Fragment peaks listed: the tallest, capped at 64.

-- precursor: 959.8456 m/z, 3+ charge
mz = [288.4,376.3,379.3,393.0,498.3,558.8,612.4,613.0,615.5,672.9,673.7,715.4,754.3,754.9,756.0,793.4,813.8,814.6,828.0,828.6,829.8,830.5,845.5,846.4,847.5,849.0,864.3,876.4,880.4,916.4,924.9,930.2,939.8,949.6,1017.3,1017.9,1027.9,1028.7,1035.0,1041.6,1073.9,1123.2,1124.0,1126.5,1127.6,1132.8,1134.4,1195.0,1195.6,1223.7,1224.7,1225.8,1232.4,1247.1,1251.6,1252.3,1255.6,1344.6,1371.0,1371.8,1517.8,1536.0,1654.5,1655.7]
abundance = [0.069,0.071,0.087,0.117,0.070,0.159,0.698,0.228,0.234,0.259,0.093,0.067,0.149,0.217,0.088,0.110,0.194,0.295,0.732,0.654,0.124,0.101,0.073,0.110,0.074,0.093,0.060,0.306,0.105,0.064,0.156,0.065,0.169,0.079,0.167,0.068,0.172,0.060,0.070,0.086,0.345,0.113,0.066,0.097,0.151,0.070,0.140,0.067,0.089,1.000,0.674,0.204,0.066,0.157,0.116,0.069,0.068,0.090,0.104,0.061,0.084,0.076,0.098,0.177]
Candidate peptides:
#1 [+229.1629]-FSEAEHWLDYFPPLAIQDLK[+229.1629] - 99%
PTMs: a TMT 6/10/11-plex tag on the N-terminus and a TMT 6/10/11-plex tag on K20 | Theoretical neutral mass: 2876.5155 Da | Explained intensity: 52% | Bonds covered: 12 of 19 | From protein: Leucine--tRNA ligase, cytoplasmic (LARS1, Q9P2J5) | Residues: 174-193 | Observed mass: 2876.515 Da | Order not fixed by the main ion series: F1-E5, H6-W7, L14-A15, Q17-D18
Annotation: 376.3: y1, 845.5: y5, 1126.5: y8, 1223.7: y9, 612.4: y9++, 1371.0: y10, 793.4: b5, 558.8: b7++, 615.5: b8++, 1344.6: b9, 672.9: b9++, 754.3: b10++, 828.0: b11++, 876.4: b12++, 924.9: b13++, 1017.3: b15++, 1073.9: b16++, 1195.0: b18++, 715.4: y4-NH3, 1251.6: b19++ or y19++, 1224.7: y9 isotope, 1371.8: y10 isotope

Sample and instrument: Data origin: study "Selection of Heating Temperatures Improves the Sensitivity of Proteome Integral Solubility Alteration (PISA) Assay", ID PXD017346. The specimen is from Homo sapiens. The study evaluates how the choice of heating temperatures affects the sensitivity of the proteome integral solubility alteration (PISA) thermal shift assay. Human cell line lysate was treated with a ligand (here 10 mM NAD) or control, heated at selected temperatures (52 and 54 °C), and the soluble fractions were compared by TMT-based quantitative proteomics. Sample details: material: cell line lysate. Digested with trypsin. The measurements used Orbitrap Fusion as the mass spectrometer and CID for fragmentation. Low-resolution MS/MS; allow 0.5 m/z on fragment masses.